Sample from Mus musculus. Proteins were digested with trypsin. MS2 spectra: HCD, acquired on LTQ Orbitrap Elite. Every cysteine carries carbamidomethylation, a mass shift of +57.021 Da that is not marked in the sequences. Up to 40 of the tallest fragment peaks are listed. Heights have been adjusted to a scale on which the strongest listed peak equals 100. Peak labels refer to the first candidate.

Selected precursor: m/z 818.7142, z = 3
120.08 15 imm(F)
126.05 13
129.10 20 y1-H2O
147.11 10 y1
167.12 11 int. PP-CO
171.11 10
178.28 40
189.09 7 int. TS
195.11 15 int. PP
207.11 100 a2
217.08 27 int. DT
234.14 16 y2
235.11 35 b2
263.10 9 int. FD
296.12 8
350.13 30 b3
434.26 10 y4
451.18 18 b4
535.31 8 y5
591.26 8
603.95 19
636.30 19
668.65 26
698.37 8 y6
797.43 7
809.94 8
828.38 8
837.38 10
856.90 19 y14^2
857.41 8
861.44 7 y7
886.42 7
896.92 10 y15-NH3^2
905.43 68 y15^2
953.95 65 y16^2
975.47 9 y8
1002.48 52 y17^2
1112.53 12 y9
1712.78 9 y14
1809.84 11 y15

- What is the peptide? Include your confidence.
    SFDTPPPPMDEKHNYYTSISK (0.99)

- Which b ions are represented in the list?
  b2, b3 and b4.

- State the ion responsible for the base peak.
  What appears at m/z 207.11 is a2, namely the first 2 residues (SF), charge 1+, minus CO.

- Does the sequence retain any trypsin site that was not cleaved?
  n = 1; after K12.